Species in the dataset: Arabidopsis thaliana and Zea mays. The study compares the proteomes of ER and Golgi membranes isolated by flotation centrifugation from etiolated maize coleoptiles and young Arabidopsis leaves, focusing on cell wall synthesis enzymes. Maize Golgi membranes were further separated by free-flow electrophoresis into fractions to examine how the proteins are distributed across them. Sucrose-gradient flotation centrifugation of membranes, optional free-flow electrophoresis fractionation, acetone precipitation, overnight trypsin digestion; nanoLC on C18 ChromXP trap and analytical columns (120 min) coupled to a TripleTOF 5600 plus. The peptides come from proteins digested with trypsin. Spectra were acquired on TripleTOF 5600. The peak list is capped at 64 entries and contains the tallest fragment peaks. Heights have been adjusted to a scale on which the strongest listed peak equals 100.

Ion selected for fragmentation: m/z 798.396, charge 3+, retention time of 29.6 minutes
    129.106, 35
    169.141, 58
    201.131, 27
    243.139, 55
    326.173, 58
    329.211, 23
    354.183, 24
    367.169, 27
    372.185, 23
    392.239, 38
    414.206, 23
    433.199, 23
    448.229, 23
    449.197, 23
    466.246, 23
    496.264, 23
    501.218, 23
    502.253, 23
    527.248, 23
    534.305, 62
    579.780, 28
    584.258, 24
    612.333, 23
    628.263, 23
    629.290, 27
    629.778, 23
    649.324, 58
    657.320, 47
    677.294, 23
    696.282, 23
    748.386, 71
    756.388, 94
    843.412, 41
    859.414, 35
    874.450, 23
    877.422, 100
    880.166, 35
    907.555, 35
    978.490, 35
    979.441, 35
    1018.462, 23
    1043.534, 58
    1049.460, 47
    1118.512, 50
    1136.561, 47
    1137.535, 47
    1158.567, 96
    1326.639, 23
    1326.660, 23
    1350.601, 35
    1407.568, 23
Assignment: KDTSPQVSTVDVSATEVDAAGTSK - strong, 90%
Modified residues: none | Molecular formula: C98H165N27O42 | Monoisotopic mass: 2392.1605 Da | Backbone bonds with an ion: 11 of 23 | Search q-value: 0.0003 | Precursor neutral mass: 2392.166 Da
What each peak is: 129.11: y1-H2O+, 414.21: b4-H2O+, 534.31: y6+, 579.78: b11++, 612.33: int PQVSTV, 649.32: y7+, 657.32: b6+, 748.39: y8+, 756.39: b7+, 843.41: b8+, 859.41: y9-H2O+, 877.42: y9+, 978.49: y10+, 1043.53: b10+, 1118.51: y12-H2O+, 1136.56: y12+, 1158.57: b11+, 1326.66: b13-H2O+, 1350.60: y14+